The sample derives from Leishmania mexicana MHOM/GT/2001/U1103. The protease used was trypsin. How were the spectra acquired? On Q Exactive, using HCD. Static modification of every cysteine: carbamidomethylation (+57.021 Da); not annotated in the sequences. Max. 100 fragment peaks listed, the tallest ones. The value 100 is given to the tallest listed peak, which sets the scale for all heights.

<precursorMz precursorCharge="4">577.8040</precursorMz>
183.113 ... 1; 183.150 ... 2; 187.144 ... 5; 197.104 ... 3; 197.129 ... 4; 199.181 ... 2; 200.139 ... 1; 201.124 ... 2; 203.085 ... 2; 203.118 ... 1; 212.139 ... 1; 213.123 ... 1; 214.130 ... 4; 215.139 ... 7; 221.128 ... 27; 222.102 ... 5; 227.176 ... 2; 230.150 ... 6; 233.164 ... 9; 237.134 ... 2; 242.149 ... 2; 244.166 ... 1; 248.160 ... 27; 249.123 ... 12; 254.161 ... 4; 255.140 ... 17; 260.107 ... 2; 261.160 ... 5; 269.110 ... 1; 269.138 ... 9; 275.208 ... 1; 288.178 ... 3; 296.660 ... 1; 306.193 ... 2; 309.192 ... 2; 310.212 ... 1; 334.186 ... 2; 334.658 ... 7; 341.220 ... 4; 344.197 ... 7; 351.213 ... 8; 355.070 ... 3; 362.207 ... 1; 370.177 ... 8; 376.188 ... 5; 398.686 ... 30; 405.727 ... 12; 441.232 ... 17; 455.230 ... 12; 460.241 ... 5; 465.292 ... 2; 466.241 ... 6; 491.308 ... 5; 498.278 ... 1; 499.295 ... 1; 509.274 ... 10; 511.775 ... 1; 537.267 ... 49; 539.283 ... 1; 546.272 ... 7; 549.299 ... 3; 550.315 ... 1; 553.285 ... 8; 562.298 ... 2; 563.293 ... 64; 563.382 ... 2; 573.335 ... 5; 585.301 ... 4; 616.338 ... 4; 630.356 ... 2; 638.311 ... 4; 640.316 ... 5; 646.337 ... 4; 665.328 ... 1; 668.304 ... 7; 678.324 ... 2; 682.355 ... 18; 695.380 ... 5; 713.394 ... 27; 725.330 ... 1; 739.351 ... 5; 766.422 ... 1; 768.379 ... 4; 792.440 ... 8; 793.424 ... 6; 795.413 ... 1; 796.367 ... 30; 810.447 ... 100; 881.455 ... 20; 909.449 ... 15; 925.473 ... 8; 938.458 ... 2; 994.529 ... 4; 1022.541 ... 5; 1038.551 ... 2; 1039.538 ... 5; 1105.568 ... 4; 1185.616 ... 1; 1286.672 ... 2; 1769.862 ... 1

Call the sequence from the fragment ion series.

The neutral mass calculated from the precursor m/z 577.8040 and charge 4+ is 2307.187 Da.

The y series is read from the C-terminus and starts from water plus a proton (19.018):
y2 248.160: +229.142 = a gap consistent with K + T
y4 460.241: +212.081 = a gap consistent with D + P
y5 616.338: +156.097 = R
y6 713.394: +97.056 = P
y7 810.447: +97.053 = P
y8 925.473: +115.026 = D
y9 1038.551: +113.078 = L/I
y10 1185.616: +147.065 = F
y11 1286.672: +101.056 = T
MH+ - last y ion: 1021.52 = a gap, not read here

For the b series, read from the N-terminus and start from a proton (1.007):
b2 214.130: +213.123 = a gap consistent with G + R, or N + V
b4 537.267: +323.137 = a gap consistent with H + W
b5 668.304: +131.037 = M
b6 739.351: +71.047 = A
b7 796.367: +57.016 = G
b8 909.449: +113.082 = L/I
b9 1022.541: +113.092 = L/I

From these steps alone: [213.123][323.137]MAGLLTFLDPPR[212.081][229.142]. Mass does not tell L from I, so L stands for either.

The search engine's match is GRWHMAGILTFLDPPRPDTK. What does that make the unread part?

The gap of 213.123 is GR, calculated 213.123.
The gap of 323.137 is WH, calculated 323.138.
The gap of 212.081 is PD, calculated 212.080.
The gap of 229.142 is TK, calculated 229.143.
Whole peptide: calculated 2307.195 Da, measured 2307.187.

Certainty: 99%
Assigned peaks: y7+ (810.447) | int. PPRPD (563.293) | b4+ (537.267) | b7++ (398.686) | b7+ (796.367) | y2+ (248.160) | y6+ (713.394) | int. TF-CO (221.128) | a8+ (881.455) | b8+ (909.449) | int. TF (249.123) | y7++ (405.727) | b8++ (455.230) | a4+ (509.274) | b4++ (269.138) | int. FL-CO (233.164) | int. PPR (351.213) | y7-H2O+ (792.440) | b6++ (370.177) | y8+ (925.473) | b10-H2O++ (553.285) | b5+ (668.304) | b5++ (334.658) | int. LT (215.139) | int. LTF-H2O (344.197) | y7-NH3+ (793.424) | y2-H2O+ (230.150) | int. DPPR (466.241) | int. FL (261.160) | b6+ (739.351) | int. FLD (376.188) | y18-NH3++ (1039.538) | b9+ (1022.541) | y6-H2O+ (695.380) | y4+ (460.241) | int. LT-CO (187.144) | a5+ (640.316) | int. PR (254.161) | y5+ (616.338) | int. LT-H2O (197.129) | b10-H2O+ (1105.568) | b2+ (214.130) | b2-NH3+ (197.104) | y9+ (1038.551) | b10++ (562.298) | int. IL (227.176) | int. MA (203.085) | y11+ (1286.672) | int. IL-CO (199.181) | int. AGI (242.149) | int. MAG (260.107) | y10+ (1185.616) | int. LTF (362.207) | b9++ (511.775)